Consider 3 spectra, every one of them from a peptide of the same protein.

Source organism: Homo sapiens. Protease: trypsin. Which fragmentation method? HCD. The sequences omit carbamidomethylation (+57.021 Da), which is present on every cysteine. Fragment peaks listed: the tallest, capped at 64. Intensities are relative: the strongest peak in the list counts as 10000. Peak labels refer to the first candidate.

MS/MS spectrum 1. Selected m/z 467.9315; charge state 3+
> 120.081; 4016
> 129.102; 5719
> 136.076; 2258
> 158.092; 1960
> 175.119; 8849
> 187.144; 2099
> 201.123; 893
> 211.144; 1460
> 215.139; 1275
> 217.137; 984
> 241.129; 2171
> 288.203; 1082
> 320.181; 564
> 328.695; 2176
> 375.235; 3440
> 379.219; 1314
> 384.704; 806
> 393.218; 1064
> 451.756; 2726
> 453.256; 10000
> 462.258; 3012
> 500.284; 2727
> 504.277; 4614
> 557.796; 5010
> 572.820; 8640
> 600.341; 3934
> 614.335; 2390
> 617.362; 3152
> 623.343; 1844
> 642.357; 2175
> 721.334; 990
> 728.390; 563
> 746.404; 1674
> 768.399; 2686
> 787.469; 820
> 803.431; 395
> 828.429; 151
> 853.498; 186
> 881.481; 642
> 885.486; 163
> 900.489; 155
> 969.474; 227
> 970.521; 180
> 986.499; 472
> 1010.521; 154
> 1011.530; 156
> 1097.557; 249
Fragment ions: 175.119 = y(1) | 572.820 = y(9)^2+ | 557.796 = b(9)^2+ | 504.277 = y(4) | 600.341 = y(5)-NH3 | 375.235 = y(3) | 617.362 = y(5) | 462.258 = p-NH3^3+ | 500.284 = b(4) | 451.756 = y(7)^2+ | 768.399 = b(6)-NH3 | 614.335 = b(10)^2+ | 328.695 = b(5)^2+ | 642.357 = y(10)-NH3^2+ | 241.129 = b(2)-NH3 | 158.092 = y(1)-NH3 | 746.404 = y(6) | 288.203 = y(2) | 393.218 = b(6)^2+ | 201.123 = internal-SL | 384.704 = b(6)-NH3^2+ | 881.481 = b(7)-NH3 | 320.181 = b(5)-NH3^2+ | 728.390 = y(6)-H2O | 1097.557 = b(9)-NH3 | 885.486 = y(7)-NH3 | 1011.530 = b(8)-NH3 13C | 1010.521 = b(8)-NH3
Possible identities: {"TRLERELESLR": "99%"}

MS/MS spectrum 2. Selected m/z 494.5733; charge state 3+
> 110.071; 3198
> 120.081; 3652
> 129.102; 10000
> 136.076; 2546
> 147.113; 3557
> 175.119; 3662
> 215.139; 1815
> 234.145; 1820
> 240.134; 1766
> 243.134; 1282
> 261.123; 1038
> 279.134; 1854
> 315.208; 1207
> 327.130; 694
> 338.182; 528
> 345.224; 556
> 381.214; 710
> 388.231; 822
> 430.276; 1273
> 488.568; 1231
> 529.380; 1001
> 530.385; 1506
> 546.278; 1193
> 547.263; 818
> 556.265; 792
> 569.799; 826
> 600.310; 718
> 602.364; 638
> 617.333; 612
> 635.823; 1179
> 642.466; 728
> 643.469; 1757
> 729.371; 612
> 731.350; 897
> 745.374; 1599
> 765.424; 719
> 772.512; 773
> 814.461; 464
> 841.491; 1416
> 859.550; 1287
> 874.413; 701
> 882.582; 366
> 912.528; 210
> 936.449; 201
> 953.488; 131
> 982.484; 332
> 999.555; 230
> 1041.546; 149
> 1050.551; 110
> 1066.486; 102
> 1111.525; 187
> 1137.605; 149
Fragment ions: 175.119 = y(1) | 136.076 = imm Y | 488.568 = p-H2O^3+ | 547.263 = y(9)-H2O^2+ | 556.265 = y(9)^2+ | 765.424 = y(6) | 602.364 = y(5) | 345.224 = y(3) | 982.484 = y(8) | 1111.525 = y(9)
Possible identities: {"QELEGCYEKVAR": "99%"}

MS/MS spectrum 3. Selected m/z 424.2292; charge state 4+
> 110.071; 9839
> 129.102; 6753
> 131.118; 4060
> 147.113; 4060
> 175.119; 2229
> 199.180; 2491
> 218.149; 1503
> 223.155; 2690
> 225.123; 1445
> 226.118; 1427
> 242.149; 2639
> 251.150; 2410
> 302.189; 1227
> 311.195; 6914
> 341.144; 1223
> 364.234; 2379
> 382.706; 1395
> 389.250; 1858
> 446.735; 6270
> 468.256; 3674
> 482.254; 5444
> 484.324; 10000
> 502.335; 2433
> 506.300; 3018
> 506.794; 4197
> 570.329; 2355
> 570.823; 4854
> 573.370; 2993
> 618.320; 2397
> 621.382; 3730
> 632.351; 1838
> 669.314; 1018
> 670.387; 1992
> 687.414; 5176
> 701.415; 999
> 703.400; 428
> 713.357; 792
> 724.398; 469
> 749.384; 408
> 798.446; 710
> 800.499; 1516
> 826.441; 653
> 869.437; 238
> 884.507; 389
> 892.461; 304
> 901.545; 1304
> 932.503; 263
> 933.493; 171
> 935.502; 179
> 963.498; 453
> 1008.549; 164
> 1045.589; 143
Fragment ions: 110.071 = imm H | 129.102 = y(1)-H2O | 446.735 = b(7)^2+ | 482.254 = b(8)^2+ | 147.113 = y(1) | 223.155 = a(2) | 251.150 = b(2) | 618.320 = y(6) | 632.351 = b(5)-NH3 | 218.149 = y(2) | 382.706 = b(6)^2+ | 963.498 = b(8) | 892.461 = b(7) | 935.502 = a(8)
Possible identities: {"HIEIRDQALSNAQAK": "99%"}

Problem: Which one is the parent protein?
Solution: Angiomotin (AMOT, Q4VCS5).

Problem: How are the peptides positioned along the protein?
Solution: QELEGCYEKVAR (450-461), HIEIRDQALSNAQAK (571-585), TRLERELESLR (629-639).

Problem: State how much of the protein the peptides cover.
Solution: Of 1084 residues, they cover 38 (4%).